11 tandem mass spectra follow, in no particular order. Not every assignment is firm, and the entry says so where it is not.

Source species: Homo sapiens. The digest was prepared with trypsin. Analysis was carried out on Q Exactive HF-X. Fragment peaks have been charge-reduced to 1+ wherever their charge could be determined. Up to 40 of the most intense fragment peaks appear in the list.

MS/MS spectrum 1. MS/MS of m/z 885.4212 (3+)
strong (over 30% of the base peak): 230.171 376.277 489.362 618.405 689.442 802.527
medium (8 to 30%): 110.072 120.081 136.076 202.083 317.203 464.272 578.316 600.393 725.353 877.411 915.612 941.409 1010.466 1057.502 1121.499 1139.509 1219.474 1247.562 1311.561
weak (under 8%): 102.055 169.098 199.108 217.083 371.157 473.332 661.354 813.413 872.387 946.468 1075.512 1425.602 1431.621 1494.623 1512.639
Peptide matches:
* (+229.16)-SFNM(+15.99)M(+15.99)S(+79.97)PTGDNSELLAEIK(+229.16) | 0.95
Mass error: -0.2 ppm
Bonds covered: 11 of 18
Organism: Homo sapiens
Measured neutral mass: 2653.242 Da
Peak identities: 102.055: imm(E), 120.081: imm(F), 199.108: internal PT, 202.083: internal NS, 217.083: internal SE, 230.171: tag ion, 317.203: b1, 371.157: internal PTGD, 376.277: y1, 464.272: b2, 489.362: y2, 578.316: b3, 600.393: y3-H2O, 618.405: y3, 661.354: b4-CH4SO, 689.442: y4, 725.353: b4, 802.527: y5, 872.387: b5, 915.612: y6, 941.409: b6-H3PO4, 1139.509: b8-H3PO4, 1219.474: b8-H2O, 1311.561: b10-H3PO4, 1425.602: b11-H3PO4, 1512.639: b12-H3PO4

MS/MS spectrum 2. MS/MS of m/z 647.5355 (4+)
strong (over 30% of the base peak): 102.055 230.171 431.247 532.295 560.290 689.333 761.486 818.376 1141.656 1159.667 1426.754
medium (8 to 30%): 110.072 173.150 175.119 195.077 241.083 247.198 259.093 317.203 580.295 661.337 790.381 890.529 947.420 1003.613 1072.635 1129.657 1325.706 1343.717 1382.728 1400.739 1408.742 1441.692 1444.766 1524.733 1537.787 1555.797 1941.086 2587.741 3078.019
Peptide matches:
* (+229.16)-SNEEEETS(+79.97)DSS(+79.97)LEK(+229.16)QTR | 0.90
Mass error: -0.5 ppm
Bonds covered: 10 of 16
Organism: Homo sapiens
Measured neutral mass: 2586.113 Da
Peak identities: 102.055: imm(E), 175.119: y1, 230.171: tag ion, 241.083: internal EE-H2O, 259.093: internal EE, 317.203: b1, 431.247: b2, 532.295: a3, 560.290: b3, 661.337: a4, 689.333: b4, 761.486: y4, 790.381: a5, 818.376: b5, 890.529: y5, 947.420: b6, 1003.613: y6, 1072.635: y7-H3PO4, 1159.667: y8-H3PO4, 1441.692: y10-H3PO4

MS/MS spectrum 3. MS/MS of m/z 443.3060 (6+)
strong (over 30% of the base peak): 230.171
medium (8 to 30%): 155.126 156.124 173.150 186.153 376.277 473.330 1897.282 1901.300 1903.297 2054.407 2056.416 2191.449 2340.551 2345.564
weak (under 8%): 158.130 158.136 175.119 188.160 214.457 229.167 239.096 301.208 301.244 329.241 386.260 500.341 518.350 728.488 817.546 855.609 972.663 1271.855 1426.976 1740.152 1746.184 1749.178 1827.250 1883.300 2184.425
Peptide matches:
* (+229.16)-AAK(+229.16)PK(+229.16)AAK(+229.16)PK(+229.16)AAK(+229.16) | 0.90
Mass error: +0.4 ppm
Bonds covered: 4 of 12
Organism: Homo sapiens
Measured neutral mass: 2653.792 Da
Peak identities: 230.171: tag ion, 301.208: b1, 376.277: y1, 500.341: y3-H2O, 518.350: y3, 972.663: y5, 2191.449: b11-NH3

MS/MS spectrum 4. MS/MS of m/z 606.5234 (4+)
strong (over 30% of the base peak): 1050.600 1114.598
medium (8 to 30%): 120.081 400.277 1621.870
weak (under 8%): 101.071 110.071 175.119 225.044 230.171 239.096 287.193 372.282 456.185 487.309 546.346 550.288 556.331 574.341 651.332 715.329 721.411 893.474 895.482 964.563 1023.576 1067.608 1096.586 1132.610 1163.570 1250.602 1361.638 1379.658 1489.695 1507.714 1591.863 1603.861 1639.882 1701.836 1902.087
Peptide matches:
* (+42.01)-SK(+229.16)SFQQS(+79.97)SLSRDS(+79.97)QGHGR | 0.15
* (+42.01)-SK(+229.16)SFQQSS(+79.97)LSRDS(+79.97)QGHGR | 0.10
* (+42.01)-SK(+229.16)SFQQS(+79.97)SLS(+79.97)RDSQGHGR | 0.10
* (+42.01)-SK(+229.16)SFQQS(+79.97)S(+79.97)LSRDSQGHGR | 0.10
* something unlisted | 0.55
The fragments leave the site open.
Measured neutral mass: 2422.064 Da
Peak identities under the best match: 101.071: imm(Q), 110.071: imm(H), 120.081: imm(F), 175.119: y1, 230.171: tag ion, 487.309: b2, 546.346: a3, 556.331: b3-H2O, 574.341: b3, 721.411: b4

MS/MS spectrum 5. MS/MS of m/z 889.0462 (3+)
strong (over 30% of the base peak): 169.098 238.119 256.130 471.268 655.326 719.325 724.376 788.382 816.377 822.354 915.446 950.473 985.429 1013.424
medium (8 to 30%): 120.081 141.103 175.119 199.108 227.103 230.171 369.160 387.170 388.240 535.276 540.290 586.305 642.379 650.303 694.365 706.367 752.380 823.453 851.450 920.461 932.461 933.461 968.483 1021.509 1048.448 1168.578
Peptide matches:
* (+229.16)-SAM(+15.99)DS(+79.97)PVPASMFAPEPSS(+79.97)PGAAR | 0.98
Mass error: -1.4 ppm
Bonds covered: 8 of 22
Organism: Homo sapiens
Measured neutral mass: 2664.117 Da
Peak identities: 120.081: imm(F), 141.103: internal PA-CO, 169.098: internal PA, 175.119: y1, 199.108: internal PE-CO, 227.103: internal PE, 230.171: tag ion, 238.119: internal PAS-H2O, 256.130: internal PAS, 387.170: internal PASM, 388.240: b2, 471.268: y5, 535.276: b3, 540.290: y6-H3PO4, 586.305: b4-CH4SO, 650.303: b4, 719.325: b5-H3PO4, 724.376: y8-H3PO4, 816.377: b6-H3PO4, 822.354: y8, 915.446: b7-H3PO4, 950.473: y10-H3PO4, 985.429: a7, 1013.424: b7, 1021.509: y11-H3PO4, 1048.448: y10, 1168.578: y12-H3PO4

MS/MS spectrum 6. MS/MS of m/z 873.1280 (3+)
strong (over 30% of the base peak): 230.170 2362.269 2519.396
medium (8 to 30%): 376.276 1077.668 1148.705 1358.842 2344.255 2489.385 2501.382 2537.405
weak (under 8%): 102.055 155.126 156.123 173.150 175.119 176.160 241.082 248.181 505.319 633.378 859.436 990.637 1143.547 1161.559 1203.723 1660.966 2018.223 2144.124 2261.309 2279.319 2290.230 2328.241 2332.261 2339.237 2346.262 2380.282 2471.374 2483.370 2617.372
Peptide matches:
* (+42.01)-S(+79.97)ESSSK(+229.16)SSQPLASK(+229.16)QEK(+229.16) | 0.45
* (+42.01)-SESS(+79.97)SK(+229.16)SSQPLASK(+229.16)QEK(+229.16) | 0.20
* (+42.01)-SES(+79.97)SSK(+229.16)SSQPLASK(+229.16)QEK(+229.16) | 0.15
* (+42.01)-SESSS(+79.97)K(+229.16)SSQPLASK(+229.16)QEK(+229.16) | 0.10
The fragments leave the site open.
Organism: Homo sapiens
Measured neutral mass: 2616.362 Da
Peak identities under the best match: 102.055: imm(E), 230.170: tag ion, 241.082: b2-H3PO4, 376.276: y1, 505.319: y2, 633.378: y3, 859.436: b6-H3PO4, 990.637: y4, 1077.668: y5, 1148.705: y6, 1161.559: b9-H3PO4, 1358.842: y8, 1660.966: y11, 2018.223: y12, 2144.124: b16-H3PO4, 2261.309: y15-H2O, 2279.319: y15, 2617.372: precursor

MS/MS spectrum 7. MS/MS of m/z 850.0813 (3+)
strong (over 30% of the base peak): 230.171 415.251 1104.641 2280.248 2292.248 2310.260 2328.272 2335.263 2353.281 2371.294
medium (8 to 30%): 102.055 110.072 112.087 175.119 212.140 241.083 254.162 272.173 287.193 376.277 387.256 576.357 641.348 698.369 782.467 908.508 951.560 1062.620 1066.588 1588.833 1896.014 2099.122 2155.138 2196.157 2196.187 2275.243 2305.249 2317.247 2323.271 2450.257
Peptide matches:
* (+229.16)-GQPEGPLPSSS(+79.97)PRS(+79.97)PSGLRPR | 0.60
* (+229.16)-GQPEGPLPS(+79.97)SSPRS(+79.97)PSGLRPR | 0.10
* (+229.16)-GQPEGPLPSS(+79.97)SPRS(+79.97)PSGLRPR | 0.10
* something unlisted | 0.20
The fragments leave the site open.
Measured neutral mass: 2547.222 Da
Peak identities under the best match: 102.055: imm(E), 112.087: imm(R-NH3), 175.119: y1, 230.171: tag ion, 254.162: y2-H2O, 272.173: y2, 287.193: b1, 387.256: a2, 415.251: b2, 641.348: b4, 698.369: b5, 782.467: y7, 908.508: b7, 1104.641: y10-H3PO4

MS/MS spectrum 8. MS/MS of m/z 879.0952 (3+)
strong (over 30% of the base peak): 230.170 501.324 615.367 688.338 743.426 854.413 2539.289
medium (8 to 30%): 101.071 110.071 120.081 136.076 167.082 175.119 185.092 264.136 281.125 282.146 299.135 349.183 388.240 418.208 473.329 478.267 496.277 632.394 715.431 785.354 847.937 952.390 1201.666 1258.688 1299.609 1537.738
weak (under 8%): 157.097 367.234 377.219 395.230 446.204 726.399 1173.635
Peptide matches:
* (+229.16)-TGINQPPSLTPSNFPS(+79.97)PNQSSR | 0.90
Mass error: -0.2 ppm
Bonds covered: 8 of 21
Organism: Homo sapiens
Measured neutral mass: 2634.264 Da
Peak identities: 101.071: imm(Q), 120.081: imm(F), 157.097: internal PS-CO, 167.082: internal PS-H2O, 175.119: y1, 185.092: internal PS, 230.170: tag ion, 264.136: internal PPS-H2O, 281.125: internal PSN-H2O, 282.146: internal PPS, 299.135: internal PSN, 349.183: y3, 388.240: b2, 395.230: internal PPSL, 446.204: internal PSNF, 473.329: a3, 496.277: internal PPSLT, 501.324: b3, 615.367: b4, 688.338: y6, 715.431: a5, 726.399: b5-NH3, 743.426: b5, 854.413: y8-H3PO4, 952.390: y8, 1299.609: y12-H3PO4

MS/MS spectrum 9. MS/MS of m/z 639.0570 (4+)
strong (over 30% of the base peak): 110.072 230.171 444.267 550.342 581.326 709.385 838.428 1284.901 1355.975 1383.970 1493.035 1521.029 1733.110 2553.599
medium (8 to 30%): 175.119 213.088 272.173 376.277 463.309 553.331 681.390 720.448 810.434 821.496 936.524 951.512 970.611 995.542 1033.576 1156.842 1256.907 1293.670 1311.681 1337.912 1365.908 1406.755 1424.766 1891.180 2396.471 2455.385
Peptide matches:
* (+229.16)-VDHGAEIITQS(+79.97)PGRSSVAS(+79.97)PR | 0.40
* (+229.16)-VDHGAEIITQS(+79.97)PGRS(+79.97)SVASPR | 0.15
* (+229.16)-VDHGAEIITQS(+79.97)PGRSS(+79.97)VASPR | 0.10
* (+229.16)-VDHGAEIIT(+79.97)QSPGRSSVAS(+79.97)PR | 0.10
* something unlisted | 0.25
The fragments leave the site open.
Measured neutral mass: 2552.199 Da
Peak identities under the best match: 110.072: imm(H), 175.119: y1, 230.171: tag ion, 272.173: y2, 444.267: b2, 553.331: a3, 581.326: b3, 681.390: a5, 709.385: b5, 810.434: a6, 838.428: b6, 951.512: b7, 995.542: y10-H3PO4

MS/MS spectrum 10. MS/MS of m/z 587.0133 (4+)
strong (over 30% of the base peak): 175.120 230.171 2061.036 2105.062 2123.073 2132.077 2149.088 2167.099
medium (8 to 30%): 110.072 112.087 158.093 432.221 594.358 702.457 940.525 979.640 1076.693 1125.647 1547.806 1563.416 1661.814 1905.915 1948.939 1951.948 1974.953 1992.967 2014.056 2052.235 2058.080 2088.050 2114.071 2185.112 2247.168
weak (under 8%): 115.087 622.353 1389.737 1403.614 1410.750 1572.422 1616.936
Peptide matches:
* (+229.16)-K(+229.16)DTSRNC(+57.02)S(+79.97)ASTS(+79.97)QER | 0.15
* (+229.16)-K(+229.16)DTSRNC(+57.02)SAS(+79.97)TS(+79.97)QER | 0.15
* (+229.16)-K(+229.16)DTS(+79.97)RNC(+57.02)SASTS(+79.97)QER | 0.10
* (+229.16)-K(+229.16)DTSRNC(+57.02)S(+79.97)AS(+79.97)TSQER | 0.05
* something unlisted | 0.55
The fragments leave the site open.
Measured neutral mass: 2344.024 Da
Peak identities under the best match: 112.087: imm(R-NH3), 158.093: y1-NH3, 175.120: y1, 230.171: tag ion, 432.221: y3, 702.457: b2, 1389.737: b8-H3PO4, 1547.806: b10-H3PO4

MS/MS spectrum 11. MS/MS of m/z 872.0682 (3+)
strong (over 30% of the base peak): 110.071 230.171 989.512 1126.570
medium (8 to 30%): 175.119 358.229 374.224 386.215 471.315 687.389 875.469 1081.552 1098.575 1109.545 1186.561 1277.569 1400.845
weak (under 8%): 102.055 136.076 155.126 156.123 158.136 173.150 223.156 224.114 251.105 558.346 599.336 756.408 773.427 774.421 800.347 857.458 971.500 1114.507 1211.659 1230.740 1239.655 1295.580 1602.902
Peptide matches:
* (+229.16)-QISESTNHIYSNLANC(+57.02)S(+79.97)PNR | 0.98
Mass error: -0.7 ppm
Bonds covered: 11 of 19
Organism: Homo sapiens
Measured neutral mass: 2613.183 Da
Peak identities: 102.055: imm(E), 110.071: imm(H), 136.076: imm(Y), 175.119: y1, 230.171: tag ion, 251.105: internal YS, 358.229: b1, 386.215: y3, 471.315: b2, 558.346: b3, 687.389: b4, 756.408: b5-H2O, 774.421: b5, 800.347: y7-H3PO4, 857.458: b6-H2O, 875.469: b6, 971.500: b7-H2O, 989.512: b7, 1098.575: a8, 1109.545: b8-NH3, 1114.507: y10-H3PO4, 1126.570: b8, 1211.659: a9, 1239.655: b9, 1277.569: y11-H3PO4